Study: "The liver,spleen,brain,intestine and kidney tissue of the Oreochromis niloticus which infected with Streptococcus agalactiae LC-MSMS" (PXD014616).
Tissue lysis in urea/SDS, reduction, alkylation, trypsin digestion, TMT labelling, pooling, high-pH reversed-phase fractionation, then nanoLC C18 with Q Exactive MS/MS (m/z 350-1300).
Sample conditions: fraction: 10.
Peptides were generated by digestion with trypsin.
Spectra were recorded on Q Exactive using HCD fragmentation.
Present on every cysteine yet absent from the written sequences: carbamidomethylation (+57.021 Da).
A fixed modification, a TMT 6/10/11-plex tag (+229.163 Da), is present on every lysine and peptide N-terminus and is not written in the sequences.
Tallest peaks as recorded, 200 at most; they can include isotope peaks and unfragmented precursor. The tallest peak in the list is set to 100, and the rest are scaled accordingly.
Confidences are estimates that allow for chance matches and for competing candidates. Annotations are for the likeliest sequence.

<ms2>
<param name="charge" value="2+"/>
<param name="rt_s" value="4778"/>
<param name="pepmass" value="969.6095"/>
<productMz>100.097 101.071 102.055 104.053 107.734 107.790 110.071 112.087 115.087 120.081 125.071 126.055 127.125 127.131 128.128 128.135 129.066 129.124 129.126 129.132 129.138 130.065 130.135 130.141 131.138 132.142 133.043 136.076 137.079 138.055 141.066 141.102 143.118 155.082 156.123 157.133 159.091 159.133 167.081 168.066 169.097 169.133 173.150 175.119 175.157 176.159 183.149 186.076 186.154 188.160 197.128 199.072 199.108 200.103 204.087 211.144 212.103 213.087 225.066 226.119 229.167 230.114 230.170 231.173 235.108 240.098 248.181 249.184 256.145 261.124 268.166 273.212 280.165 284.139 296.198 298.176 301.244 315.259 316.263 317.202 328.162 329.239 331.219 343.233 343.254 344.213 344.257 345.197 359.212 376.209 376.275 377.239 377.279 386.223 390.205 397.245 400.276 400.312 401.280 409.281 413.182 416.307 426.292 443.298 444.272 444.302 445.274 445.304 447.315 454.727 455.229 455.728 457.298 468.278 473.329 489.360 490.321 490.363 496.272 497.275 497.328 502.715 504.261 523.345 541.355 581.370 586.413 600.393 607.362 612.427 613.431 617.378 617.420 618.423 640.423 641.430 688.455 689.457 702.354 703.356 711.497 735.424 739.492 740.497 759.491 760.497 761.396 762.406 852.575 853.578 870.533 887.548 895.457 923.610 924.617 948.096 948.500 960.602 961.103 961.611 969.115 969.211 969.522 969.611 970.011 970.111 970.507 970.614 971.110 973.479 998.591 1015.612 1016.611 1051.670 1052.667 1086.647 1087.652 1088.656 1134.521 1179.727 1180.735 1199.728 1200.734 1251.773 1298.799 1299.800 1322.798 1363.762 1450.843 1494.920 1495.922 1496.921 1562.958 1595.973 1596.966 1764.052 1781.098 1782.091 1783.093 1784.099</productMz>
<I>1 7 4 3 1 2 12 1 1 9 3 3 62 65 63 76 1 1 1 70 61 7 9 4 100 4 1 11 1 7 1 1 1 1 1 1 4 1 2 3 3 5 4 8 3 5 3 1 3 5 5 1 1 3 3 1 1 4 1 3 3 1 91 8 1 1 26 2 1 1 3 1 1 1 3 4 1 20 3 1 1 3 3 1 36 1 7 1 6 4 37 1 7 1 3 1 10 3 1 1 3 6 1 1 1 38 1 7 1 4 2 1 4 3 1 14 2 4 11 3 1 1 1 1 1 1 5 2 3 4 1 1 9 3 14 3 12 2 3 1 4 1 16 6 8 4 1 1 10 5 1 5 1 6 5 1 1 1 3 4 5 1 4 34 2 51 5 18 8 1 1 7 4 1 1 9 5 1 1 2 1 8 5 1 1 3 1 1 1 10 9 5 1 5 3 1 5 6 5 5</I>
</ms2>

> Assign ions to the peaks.
376.275 (y1 +K) | 489.360 (y2 +L) | 617.420 (y3 +Q) | 688.455 (y4 +A) | 759.491 (y5 +A) | 887.548 (y6 +Q) | 1015.612 (y7 +Q) | 1086.647 (y8 +A) | 1199.728 (y9 +L) | 1298.799 (y10 +V) | 1494.920 (y12 +PV) | 1595.973 (y13 +T) | 343.254 (b1 +L) | 444.302 (b2 +T) | 541.355 (b3 +P) | 640.423 (b4 +V) | 739.492 (b5 +V) | 852.575 (b6 +L) | 923.610 (b7 +A) | 1051.670 (b8 +Q) | 1179.727 (b9 +Q) | 1562.958 (b13) | 600.393 (y3-NH3) | 998.591 (y7-NH3) | 426.292 (b2-H2O) | 523.345 (b3-H2O) | 315.259 (a1) | 416.307 (a2) | 612.427 (a4) | 711.497 (a5) | 960.602 (parent-H2O^2+) | 961.103 (parent-NH3^2+) | 969.611 (parent^2+) | 169.133 (internal-PV-CO) | 197.128 (internal-PV) | 199.108 (internal-TP) | 200.103 (internal-AQ) | 280.165 (internal-TPV-H2O) | 296.198 (internal-PVV) | 298.176 (internal-TPV) | 328.162 (internal-AQQ) | 397.245 (internal-TPVV) | 409.281 (internal-PVVL) | 101.071 (immonium Q) | 230.170 (intact tag) | 127.125 (reporter ion) | 127.131 (reporter ion) | 128.128 (reporter ion) | 128.135 (reporter ion) | 129.124 (reporter ion) | 129.126 (reporter ion) | 129.132 (reporter ion) | 129.138 (reporter ion) | 130.135 (reporter ion) | 130.141 (reporter ion) | 131.138 (reporter ion) | 132.142 (reporter ion 13C) | 231.173 (intact tag 13C) | 316.263 (a1 13C) | 344.257 (b1 13C) | 377.279 (y1 13C) | 445.304 (b2 13C) | 490.363 (y2 13C) | 613.431 (a4 13C) | 618.423 (y3 13C) | 641.430 (b4 13C) | 689.457 (y4 13C) | 740.497 (b5 13C) | 760.497 (y5 13C) | 853.578 (b6 13C) | 924.617 (b7 13C) | 961.611 (parent-NH3^2+ 13C) | 970.111 (parent^2+ 13C) | 970.614 (parent^2+ 13C2) | 971.110 (parent^2+ 13C3) | 1016.611 (y7 13C) | 1052.667 (b8 13C) | 1087.652 (y8 13C) | 1088.656 (y8 13C2) | 1180.735 (b9 13C) | 1200.734 (y9 13C) | 1495.922 (y12 13C) | 1496.921 (y12 13C2) | 1596.966 (y13 13C)

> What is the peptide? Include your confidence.
LTPVVLAQQAAQLK
Confidence: near certain

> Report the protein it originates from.
Dynactin 2 (p50) (DCTN2, A0A669DYM2), residues 199 to 212.

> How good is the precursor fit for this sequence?
The mass error is -1.8 ppm, as the calculated m/z is 969.6112.

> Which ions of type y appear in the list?
y1, y2, y3, y4, y5, y6, y7, y8, y9, y10, y12 and y13.

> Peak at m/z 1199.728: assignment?
At m/z 1199.728: y9, corresponding to the last 9 residues (LAQQAAQLK), charge 1+.